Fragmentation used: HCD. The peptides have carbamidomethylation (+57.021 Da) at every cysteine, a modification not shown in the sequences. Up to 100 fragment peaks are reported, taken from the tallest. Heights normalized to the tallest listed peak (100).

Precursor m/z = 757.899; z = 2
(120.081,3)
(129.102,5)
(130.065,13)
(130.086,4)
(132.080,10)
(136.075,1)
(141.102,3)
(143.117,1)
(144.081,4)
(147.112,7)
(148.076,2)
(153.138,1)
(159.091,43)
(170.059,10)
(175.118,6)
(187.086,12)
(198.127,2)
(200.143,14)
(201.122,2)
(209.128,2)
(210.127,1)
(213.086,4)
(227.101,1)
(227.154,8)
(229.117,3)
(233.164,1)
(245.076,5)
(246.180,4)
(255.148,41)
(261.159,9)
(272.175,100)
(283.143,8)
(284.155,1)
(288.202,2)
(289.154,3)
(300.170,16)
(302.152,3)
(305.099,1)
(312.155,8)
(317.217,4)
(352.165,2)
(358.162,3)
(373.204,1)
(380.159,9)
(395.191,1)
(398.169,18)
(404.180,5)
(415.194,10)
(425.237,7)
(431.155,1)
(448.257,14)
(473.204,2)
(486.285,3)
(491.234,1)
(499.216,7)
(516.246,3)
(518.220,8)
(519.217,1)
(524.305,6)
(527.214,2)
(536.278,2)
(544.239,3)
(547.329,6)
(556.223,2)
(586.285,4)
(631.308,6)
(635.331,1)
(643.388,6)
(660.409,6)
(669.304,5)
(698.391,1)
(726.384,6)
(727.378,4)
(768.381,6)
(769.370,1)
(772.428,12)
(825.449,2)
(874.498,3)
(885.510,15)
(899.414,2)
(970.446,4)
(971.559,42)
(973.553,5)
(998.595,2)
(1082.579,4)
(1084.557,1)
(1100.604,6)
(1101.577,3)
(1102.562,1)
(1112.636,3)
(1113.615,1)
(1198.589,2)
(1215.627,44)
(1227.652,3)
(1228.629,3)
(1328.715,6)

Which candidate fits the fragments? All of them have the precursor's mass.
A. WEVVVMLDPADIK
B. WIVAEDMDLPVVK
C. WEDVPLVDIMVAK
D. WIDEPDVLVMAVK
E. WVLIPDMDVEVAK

The answer is D, WIDEPDVLVMAVK. b and y ions with a match: 4 for A, 5 for B, 6 for C, 16 for D and 4 for E.

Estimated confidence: 99%
Fragment ions: 147.112: y1 | 246.180: y2 | 317.217: y3 | 448.257: y4 | 547.329: y5 | 660.409: y6 | 874.498: y8 | 971.559: y9 | 486.285: y9²⁺ | 1100.604: y10 | 1215.627: y11 | 1328.715: y12 | 300.170: b2 | 415.194: b3 | 544.239: b4 | 1198.589: b10 | 129.102: y1-H2O | 130.086: y1-NH3 | 643.388: y6-NH3 | 1082.579: y10-H2O | 272.175: a2 | 516.246: a4 | 201.122: ID-CO internal | 213.086: PD internal | 227.101: EP internal | 229.117: ID internal | 245.076: DE internal | 302.152: VMA internal | 312.155: PDV internal | 358.162: IDE internal | 425.237: PDVL internal | 524.305: PDVLV internal | 159.091: imm. W